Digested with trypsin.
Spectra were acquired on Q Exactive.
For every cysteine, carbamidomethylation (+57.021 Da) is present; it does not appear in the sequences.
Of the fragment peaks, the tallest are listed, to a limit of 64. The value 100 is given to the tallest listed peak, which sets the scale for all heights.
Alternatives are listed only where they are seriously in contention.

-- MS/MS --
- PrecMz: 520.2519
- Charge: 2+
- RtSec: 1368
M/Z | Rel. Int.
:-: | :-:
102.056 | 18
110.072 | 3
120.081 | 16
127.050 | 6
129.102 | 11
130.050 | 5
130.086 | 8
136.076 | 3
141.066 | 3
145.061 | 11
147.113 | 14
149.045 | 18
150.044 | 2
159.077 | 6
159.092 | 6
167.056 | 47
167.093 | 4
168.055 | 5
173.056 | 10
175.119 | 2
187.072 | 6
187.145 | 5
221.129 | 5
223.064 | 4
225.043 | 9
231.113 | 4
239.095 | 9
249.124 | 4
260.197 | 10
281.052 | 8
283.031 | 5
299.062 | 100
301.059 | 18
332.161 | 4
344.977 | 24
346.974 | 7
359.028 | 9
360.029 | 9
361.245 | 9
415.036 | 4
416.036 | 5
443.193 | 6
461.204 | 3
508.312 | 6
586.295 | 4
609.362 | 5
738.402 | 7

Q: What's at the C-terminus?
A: Lysine, written K.

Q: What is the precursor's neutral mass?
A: 1038.489 Da, i.e. (m/z − 1.00728) × 2.

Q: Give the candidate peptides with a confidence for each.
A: DGEETFTLK
Match confidence: 99%

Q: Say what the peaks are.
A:
imm. E: 102.056
imm. F: 120.081
y1: 147.113
a2: 145.061
y1-H2O: 129.102
b2: 173.056
y2: 260.197
y3: 361.245
y1-NH3: 130.086
y6: 738.402
y4: 508.312
y5: 609.362

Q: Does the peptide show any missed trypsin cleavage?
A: The peptide contains none.

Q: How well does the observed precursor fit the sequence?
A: By calculation the m/z is 520.2508, which means an error of +2.2 ppm.